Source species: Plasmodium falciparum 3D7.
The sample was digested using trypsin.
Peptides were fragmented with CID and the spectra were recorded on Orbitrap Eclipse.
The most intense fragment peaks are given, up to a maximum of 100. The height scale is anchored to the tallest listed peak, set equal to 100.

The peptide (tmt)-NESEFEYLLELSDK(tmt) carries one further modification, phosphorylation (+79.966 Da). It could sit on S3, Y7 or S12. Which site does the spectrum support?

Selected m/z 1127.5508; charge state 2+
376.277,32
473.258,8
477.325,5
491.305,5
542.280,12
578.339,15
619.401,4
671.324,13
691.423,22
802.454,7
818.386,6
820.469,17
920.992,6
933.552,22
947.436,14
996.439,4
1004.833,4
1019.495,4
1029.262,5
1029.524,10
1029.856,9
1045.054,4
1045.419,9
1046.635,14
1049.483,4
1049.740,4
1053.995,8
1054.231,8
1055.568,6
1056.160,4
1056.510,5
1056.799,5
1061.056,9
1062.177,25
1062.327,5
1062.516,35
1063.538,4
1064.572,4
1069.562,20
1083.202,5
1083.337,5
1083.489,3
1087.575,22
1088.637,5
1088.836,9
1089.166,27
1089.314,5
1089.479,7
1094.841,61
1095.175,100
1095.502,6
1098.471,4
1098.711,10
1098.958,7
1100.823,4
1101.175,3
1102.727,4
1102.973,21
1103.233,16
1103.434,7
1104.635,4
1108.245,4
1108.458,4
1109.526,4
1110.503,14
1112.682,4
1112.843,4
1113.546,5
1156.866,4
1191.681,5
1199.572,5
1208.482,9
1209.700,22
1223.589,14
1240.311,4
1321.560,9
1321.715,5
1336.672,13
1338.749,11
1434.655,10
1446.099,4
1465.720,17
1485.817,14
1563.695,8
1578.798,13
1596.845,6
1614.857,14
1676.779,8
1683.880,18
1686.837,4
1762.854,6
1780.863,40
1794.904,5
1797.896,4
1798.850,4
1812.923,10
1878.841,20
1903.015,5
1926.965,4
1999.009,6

The modified residue is S3: (tmt)-NES(ph)EFEYLLELSDK(tmt). The ion evidence from y8 at 1209.700, y10 at 1485.817 and y11 at 1614.857 matches a modified S3 and not a modification on Y7. When tested against y4 at 691.423, y6 at 933.552 and y8 at 1209.700, the placement at S3 holds and the placement at S12 does not.

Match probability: 99%
Marked peaks:
| m/z | ion |
|---|---|
| 376.277 | y1 |
| 473.258 | b2 |
| 491.305 | y2 |
| 542.280 | b3-98 |
| 578.339 | y3 |
| 671.324 | b4-98 |
| 691.423 | y4 |
| 802.454 | y5-18 |
| 818.386 | b5-98 |
| 820.469 | y5 |
| 933.552 | y6 |
| 947.436 | b6-98 |
| 1045.419 | b6 |
| 1046.635 | y7 |
| 1110.503 | b7-98 |
| 1191.681 | y8-18 |
| 1208.482 | b7 |
| 1209.700 | y8 |
| 1223.589 | b8-98 |
| 1321.560 | b8 |
| 1321.715 | y9-17 |
| 1336.672 | b9-98 |
| 1338.749 | y9 |
| 1434.655 | b9 |
| 1465.720 | b10-98 |
| 1485.817 | y10 |
| 1563.695 | b10 |
| 1578.798 | b11-98 |
| 1596.845 | y11-18 |
| 1614.857 | y11 |
| 1676.779 | b11 |
| 1683.880 | y12-98 |
| 1780.863 | b13-98 |
| 1812.923 | y13-98 |
| 1878.841 | b13 |